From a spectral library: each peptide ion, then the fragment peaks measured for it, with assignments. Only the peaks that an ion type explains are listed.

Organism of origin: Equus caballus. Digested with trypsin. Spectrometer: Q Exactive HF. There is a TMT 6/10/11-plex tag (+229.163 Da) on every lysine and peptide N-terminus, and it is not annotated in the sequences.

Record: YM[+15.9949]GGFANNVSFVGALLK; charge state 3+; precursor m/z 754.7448
120.08 (I=80) (immonium F);
186.09 (I=8) (int. AN);
207.11 (I=9) (int. SF-28);
228.13 (I=6) (int. VGA);
229.09 (I=12) (int. NN);
230.17 (I=64) (cleaved tag);
235.11 (I=11) (int. SF);
242.15 (I=10) (int. GAL);
365.24 (I=9) (a1);
376.28 (I=100) (y1);
393.23 (I=7) (b1);
489.36 (I=85) (y2);
540.27 (I=6) (b2);
602.44 (I=30) (y3);
654.31 (I=26) (b4);
673.48 (I=17) (y4);
730.50 (I=87) (y5);
737.38 (I=6) (b5-64);
773.38 (I=9) (a5);
801.38 (I=49) (b5);
829.57 (I=19) (y6);
872.42 (I=41) (b6);
922.46 (I=11) (b7-64);
976.64 (I=7) (y7);
986.46 (I=24) (b7);
1036.51 (I=11) (b8-64);
1063.67 (I=13) (y8);
1100.50 (I=24) (b8);
1199.57 (I=9) (b9);
1268.59 (I=6) (b10-18)
Confidence: almost certain, 99%

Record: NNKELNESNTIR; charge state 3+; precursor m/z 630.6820
112.09 (I=4) (immonium R-17);
158.09 (I=6) (y1-17);
175.12 (I=36) (y1);
230.17 (I=100) (cleaved tag);
344.21 (I=6) (b1);
408.26 (I=4) (b3^2);
472.78 (I=18) (b4^2);
529.32 (I=5) (b5^2);
586.34 (I=5) (b6^2);
590.33 (I=9) (y5);
624.68 (I=5) (prec-18^3);
625.01 (I=10) (prec-17^3);
650.87 (I=7) (b7^2);
694.38 (I=9) (b8^2);
719.37 (I=4) (y6);
751.40 (I=14) (b9^2);
773.92 (I=5) (y11^2);
801.93 (I=8) (b10^2);
833.41 (I=7) (y7);
946.49 (I=6) (y8);
1075.54 (I=4) (y9)
Confidence: almost certain, 99%

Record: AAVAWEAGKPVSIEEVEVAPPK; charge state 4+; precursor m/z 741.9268
159.09 (I=11) (immonium W);
201.12 (I=10) (int. SI);
229.12 (I=11) (int. EV);
230.17 (I=53) (cleaved tag);
237.17 (I=5) (y2^2);
259.09 (I=7) (int. EE);
266.15 (I=6) (int. APP);
284.16 (I=6) (int. PVS);
285.69 (I=35) (y3^2);
301.21 (I=6) (b1);
372.24 (I=10) (b2);
376.28 (I=76) (y1);
471.31 (I=17) (b3);
473.33 (I=60) (y2);
486.32 (I=5) (int. AGK);
542.35 (I=31) (b4);
570.38 (I=100) (y3);
641.42 (I=27) (y4);
655.33 (I=5) (int. PVSIEE);
671.90 (I=87) (b9^2);
728.43 (I=12) (b5);
769.96 (I=21) (b11^2);
813.47 (I=16) (b12^2);
857.47 (I=12) (b6);
870.02 (I=10) (b13^2);
934.54 (I=20) (b14^2);
999.06 (I=46) (b15^2);
1113.11 (I=15) (b17^2)
Confidence: almost certain, 99%